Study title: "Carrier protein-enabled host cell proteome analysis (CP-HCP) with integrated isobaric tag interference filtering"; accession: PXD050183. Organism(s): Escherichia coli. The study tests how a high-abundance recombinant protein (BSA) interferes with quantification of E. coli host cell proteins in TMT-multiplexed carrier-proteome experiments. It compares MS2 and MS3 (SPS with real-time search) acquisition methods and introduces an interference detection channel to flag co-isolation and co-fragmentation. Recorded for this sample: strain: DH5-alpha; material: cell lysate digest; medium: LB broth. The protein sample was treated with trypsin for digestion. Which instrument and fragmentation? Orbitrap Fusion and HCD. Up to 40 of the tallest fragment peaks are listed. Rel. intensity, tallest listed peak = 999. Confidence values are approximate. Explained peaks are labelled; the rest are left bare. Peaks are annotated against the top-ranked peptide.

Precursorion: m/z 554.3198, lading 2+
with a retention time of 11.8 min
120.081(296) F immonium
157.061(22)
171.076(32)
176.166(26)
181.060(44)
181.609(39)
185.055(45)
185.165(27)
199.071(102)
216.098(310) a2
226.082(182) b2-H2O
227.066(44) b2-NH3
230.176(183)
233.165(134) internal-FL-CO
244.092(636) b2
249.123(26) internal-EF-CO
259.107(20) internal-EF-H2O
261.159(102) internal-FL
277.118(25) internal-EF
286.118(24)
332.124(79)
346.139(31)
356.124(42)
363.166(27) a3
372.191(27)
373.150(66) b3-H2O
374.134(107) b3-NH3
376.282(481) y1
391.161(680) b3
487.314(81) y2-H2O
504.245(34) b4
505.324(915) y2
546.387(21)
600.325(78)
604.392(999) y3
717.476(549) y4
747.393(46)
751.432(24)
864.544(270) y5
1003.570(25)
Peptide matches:
1. NEFLVEK(tmt) (0.98)
Modifications: a TMT 6/10/11-plex tag on K7 | Molecular formula: C48[13C]4H83N10[15N]O15 | Explained intensity: 87% | Bond coverage: 5 of 6 | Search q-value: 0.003 | Protein match: 4-deoxy-L-threo-5-hexosulose-uronate ketol-isomerase (kduI, Q8X6I8) | Organism: Escherichia coli